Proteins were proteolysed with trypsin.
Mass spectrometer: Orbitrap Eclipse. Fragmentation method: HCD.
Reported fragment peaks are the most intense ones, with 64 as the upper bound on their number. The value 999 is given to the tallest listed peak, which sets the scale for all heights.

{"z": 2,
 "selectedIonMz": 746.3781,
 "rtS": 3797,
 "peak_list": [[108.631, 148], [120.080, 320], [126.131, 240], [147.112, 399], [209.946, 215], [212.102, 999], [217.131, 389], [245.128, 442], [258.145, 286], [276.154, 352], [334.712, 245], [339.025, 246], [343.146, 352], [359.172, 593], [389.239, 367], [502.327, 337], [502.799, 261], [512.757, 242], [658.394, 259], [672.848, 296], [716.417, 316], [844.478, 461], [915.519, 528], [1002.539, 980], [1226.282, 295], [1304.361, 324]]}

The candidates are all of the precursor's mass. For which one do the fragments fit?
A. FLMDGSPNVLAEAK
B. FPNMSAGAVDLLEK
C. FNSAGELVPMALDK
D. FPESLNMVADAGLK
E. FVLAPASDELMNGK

Option: B; peptide: FPNMSAGAVDLLEK.

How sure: firm
Annotation: 120.080 is imm F; 147.112 is y1; 212.102 is int PN; 217.131 is a2; 245.128 is b2; 258.145 is y2-H2O; 276.154 is y2; 359.172 is b3; 389.239 is y3; 502.327 is y4; 672.848 is y13++; 716.417 is y6; 844.478 is y8; 915.519 is y9; 1002.539 is y10